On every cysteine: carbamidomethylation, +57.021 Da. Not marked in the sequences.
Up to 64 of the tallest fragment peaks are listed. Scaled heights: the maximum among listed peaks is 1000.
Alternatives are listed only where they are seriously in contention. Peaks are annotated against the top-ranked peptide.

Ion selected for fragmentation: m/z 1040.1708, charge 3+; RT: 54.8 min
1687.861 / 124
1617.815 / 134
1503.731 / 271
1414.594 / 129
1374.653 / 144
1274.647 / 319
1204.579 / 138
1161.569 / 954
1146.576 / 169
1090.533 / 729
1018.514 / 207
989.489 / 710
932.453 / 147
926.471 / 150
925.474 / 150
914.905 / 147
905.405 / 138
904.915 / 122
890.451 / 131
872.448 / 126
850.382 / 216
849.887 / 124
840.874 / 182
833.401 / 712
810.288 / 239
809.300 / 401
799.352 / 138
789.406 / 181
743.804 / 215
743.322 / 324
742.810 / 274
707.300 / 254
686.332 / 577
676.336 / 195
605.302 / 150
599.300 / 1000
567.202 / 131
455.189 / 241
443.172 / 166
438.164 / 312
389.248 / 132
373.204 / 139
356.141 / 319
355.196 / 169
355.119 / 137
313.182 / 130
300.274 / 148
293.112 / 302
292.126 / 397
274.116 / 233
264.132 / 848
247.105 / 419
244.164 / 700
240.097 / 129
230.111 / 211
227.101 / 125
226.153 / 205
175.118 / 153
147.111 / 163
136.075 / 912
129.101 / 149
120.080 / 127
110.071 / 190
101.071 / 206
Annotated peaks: 101.071: a1, 110.071: imm(H), 120.080: imm(F), 129.101: y1-H2O, 136.075: imm(Y), 147.111: y1, 226.153: y2-H2O, 227.101: int PE, 230.111: int TQ, 244.164: y2, 264.132: a2, 274.116: b2-H2O, 292.126: b2, 293.112: int YE, 313.182: int QAL, 355.196: y3-H2O, 356.141: int PEE, 373.204: y3, 438.164: b3-NH3, 443.172: int SPEE, 455.189: b3, 567.202: b4-NH3, 599.300: y5, 605.302: int PELHQ, 676.336: int PELHQA, 686.332: y6, 707.300: b11-H2O(2+), 742.810: b12-H2O(2+), 743.322: b12-NH3(2+), 799.352: b13-H2O(2+), 809.300: b6-H2O, 810.288: b6-NH3, 833.401: y7, 849.887: b14-H2O(2+), 850.382: b14-NH3(2+), 932.453: y8, 989.489: y9, 1090.533: y10, 1146.576: y21(2+), 1161.569: y11, 1274.647: y12, 1414.594: b11-NH3, 1503.731: y14, 1687.861: y16
Top hit: QYYEQDPELHQALTQIATGVFSPEEPK, probability 99%
Mass error: -0.8 ppm | Neutral mass: 3117.491 Da

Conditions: Proteolysis was carried out with trypsin. Instrument = Q Exactive HF-X.